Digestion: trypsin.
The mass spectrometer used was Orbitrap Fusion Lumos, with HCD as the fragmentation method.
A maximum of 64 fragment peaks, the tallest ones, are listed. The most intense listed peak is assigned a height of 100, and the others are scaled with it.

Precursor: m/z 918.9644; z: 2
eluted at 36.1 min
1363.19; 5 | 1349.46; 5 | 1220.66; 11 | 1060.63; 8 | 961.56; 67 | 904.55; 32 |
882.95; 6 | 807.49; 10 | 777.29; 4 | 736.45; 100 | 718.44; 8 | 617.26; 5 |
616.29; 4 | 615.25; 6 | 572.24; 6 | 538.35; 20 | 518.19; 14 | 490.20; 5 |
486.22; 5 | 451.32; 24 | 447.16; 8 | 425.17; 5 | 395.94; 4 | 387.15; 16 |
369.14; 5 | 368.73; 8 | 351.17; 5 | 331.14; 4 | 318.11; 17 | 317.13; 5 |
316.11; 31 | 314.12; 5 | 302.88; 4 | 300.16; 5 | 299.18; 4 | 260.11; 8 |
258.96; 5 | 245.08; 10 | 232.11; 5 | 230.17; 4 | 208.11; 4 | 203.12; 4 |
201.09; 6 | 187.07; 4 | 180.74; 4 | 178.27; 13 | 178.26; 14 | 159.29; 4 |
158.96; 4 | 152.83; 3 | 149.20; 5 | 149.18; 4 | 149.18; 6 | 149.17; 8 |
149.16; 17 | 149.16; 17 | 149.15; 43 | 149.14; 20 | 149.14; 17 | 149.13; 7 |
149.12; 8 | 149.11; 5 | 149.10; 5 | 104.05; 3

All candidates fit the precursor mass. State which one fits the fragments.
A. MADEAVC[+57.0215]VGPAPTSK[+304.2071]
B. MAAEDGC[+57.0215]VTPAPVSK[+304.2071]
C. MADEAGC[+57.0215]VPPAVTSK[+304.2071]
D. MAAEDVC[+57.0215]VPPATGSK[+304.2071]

Candidate A. b and y ions with a match: 13 for A, 3 for B, 5 for C and 8 for D.

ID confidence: 99%
Identified fragments:
* 104.05 = immonium M
* 187.07 = int(AD)
* 201.09 = int(EA)
* 232.11 = int(VC[+57.0215]-CO)
* 245.08 = int(DE)
* 260.11 = int(VC[+57.0215])
* 300.16 = int(EAV)
* 316.11 = int(ADE)
* 317.13 = int(C[+57.0215]VG)
* 318.11 = b3
* 331.14 = int(AVC[+57.0215])
* 387.15 = int(ADEA)
* 447.16 = b4
* 451.32 = y1
* 490.20 = a5
* 518.19 = b5
* 538.35 = y2
* 617.26 = b6
* 718.44 = y4-H2O
* 736.45 = y4
* 777.29 = b7
* 807.49 = y5
* 904.55 = y6
* 961.56 = y7
* 1060.63 = y8
* 1220.66 = y9